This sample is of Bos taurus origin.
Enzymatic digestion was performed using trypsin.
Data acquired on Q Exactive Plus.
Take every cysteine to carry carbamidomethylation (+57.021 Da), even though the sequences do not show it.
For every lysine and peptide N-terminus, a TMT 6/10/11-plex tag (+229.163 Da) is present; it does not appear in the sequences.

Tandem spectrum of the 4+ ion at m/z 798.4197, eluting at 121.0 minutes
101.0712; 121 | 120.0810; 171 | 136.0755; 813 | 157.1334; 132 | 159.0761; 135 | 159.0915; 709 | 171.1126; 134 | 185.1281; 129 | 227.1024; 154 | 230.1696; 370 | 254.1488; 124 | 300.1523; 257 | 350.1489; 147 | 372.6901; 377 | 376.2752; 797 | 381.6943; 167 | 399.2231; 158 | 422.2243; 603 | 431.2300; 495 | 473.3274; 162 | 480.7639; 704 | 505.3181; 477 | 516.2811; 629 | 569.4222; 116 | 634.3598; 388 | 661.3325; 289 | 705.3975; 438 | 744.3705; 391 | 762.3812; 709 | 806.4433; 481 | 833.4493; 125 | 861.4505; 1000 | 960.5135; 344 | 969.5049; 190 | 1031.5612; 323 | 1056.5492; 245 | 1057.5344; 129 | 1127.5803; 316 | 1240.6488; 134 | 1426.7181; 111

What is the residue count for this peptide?
The peptide has 25 residues.

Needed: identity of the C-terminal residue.
K, that is, lysine.

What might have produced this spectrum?
STQDTVVALDALSAYWIASYTAEEK [0.99]

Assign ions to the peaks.
861.4505 = b6 | 136.0755 = Y immonium | 376.2752 = y1 | 159.0915 = W immonium | 762.3812 = b5 | 806.4433 = y5 | 505.3181 = y2 | 705.3975 = y4 | 744.3705 = b5-H2O | 634.3598 = y3 | 230.1696 = intact tag | 960.5135 = b7 | 1031.5612 = b8 | 1127.5803 = y8 | 661.3325 = b4 | 300.1523 = ALD internal | 1056.5492 = y7 | 969.5049 = y6 | 399.2231 = VALD internal | 350.1489 = YW internal | 159.0761 = SA internal | 1240.6488 = y9 | 171.1126 = VA internal | 157.1334 = AL-CO internal | 185.1281 = AL internal | 833.4493 = a6 | 101.0712 = Q immonium | 1426.7181 = y10

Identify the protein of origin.
Complement C4 (C4, P01030), residues 1298 to 1322 (shared; other genes: 1).

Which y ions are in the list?
y1, y2, y3, y4, y5, y6, y7, y8, y9 and y10.

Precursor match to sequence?
Calculated m/z: 798.4195; error: +0.3 ppm.